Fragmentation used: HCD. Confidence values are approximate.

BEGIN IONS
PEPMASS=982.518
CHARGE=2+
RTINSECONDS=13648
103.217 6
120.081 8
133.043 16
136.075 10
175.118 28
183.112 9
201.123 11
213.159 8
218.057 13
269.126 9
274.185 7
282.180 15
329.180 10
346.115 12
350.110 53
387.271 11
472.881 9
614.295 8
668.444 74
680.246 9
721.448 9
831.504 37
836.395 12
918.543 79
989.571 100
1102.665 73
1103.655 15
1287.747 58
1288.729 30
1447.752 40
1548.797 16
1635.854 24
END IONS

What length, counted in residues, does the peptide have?
19 amino acid residues.

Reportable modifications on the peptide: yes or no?
Yes, specifically carbamidomethylation on C7.

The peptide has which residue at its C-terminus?
R (arginine).

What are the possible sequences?
GALSSTC[Carbamidomethyl]GQLASYPLALVR
Confidence in the match: high
Alternative assignments: none in contention

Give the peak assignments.
imm(C(cam))	133.04
imm(Y)	136.08
y1	175.12
int(LS-H2O)	183.11
int(LS)	201.12
int(LV)	213.16
int(C[Carbamidomethyl]G)	218.06
y2	274.19
int(PLA)	282.18
b4	329.18
int(C[Carbamidomethyl]GQ)	346.12
y3	387.27
y6	668.44
y7	831.50
y8	918.54
y9	989.57
y10	1102.67
y12	1287.75
y13	1447.75
y14	1548.80
y15	1635.85